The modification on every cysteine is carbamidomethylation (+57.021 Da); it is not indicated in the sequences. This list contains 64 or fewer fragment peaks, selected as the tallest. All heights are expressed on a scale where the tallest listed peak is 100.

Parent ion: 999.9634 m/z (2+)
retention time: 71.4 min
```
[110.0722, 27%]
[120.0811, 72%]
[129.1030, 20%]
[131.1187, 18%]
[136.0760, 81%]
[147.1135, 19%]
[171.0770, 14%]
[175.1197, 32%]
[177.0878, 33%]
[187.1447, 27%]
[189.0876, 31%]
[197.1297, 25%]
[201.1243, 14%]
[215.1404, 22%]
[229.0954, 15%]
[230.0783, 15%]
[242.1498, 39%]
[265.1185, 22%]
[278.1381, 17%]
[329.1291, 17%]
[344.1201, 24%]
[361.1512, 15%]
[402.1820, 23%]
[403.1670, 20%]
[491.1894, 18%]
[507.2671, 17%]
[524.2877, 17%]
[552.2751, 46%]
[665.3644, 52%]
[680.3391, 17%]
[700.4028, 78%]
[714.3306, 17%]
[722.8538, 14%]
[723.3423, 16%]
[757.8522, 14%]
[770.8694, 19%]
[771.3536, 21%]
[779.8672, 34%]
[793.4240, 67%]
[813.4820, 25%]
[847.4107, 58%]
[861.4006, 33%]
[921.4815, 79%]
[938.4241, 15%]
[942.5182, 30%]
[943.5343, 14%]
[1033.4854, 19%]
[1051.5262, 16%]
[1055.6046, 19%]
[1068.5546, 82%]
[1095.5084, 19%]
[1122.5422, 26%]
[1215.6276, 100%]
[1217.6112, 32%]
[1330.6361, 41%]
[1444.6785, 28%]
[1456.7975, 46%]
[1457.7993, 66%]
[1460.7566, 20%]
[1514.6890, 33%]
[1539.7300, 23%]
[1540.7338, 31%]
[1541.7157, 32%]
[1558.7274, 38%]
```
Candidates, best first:
1) ISVDHLQQFFDNNYTSA (firm, 99%)
Elemental formula: C89H127N23O30
Error: +0.2 ppm
Backbone bonds with an ion: 12 of 16
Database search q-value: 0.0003
Protein match: Ubiquinol-cytochrome c reductase core protein 2a (uqcrc2a, F1QJE0)
Protein positions: 207-223
Organism: Danio rerio
Precursor neutral mass: 1997.912 Da
Order not shown by the fragments: I1-S2, V3-H5, S16-A17
Fragment annotation:
1215.6276 b10
1068.5546 b9
136.0760 Y immonium
921.4815 b8
120.0811 F immonium
793.4240 b7
665.3644 b6
552.2751 b5
1330.6361 b11
242.1498 internal-LQ
1558.7274 b13
779.8672 b13++
861.4006 b14++
177.0878 y2
1541.7157 b13-NH3
1540.7338 b13-H2O
189.0876 internal-TS
1444.6785 b12
110.0722 H immonium
344.1201 internal-DNN
265.1185 internal-YT
771.3536 b13-NH3++
770.8694 b13-H2O++
491.1894 internal-FDNN
278.1381 y3
507.2671 internal-HLQQ
714.3306 b12-NH3++
524.2877 a5
1051.5262 b9-NH3
230.0783 internal-DN
229.0954 internal-NN
201.1243 b2
171.0770 internal-TS-H2O
722.8538 b12++

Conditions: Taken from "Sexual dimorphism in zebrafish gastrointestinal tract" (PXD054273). Sample: Danio rerio. Digestion: trypsin. Instrument used: Q Exactive HF. Fragmentation used: HCD.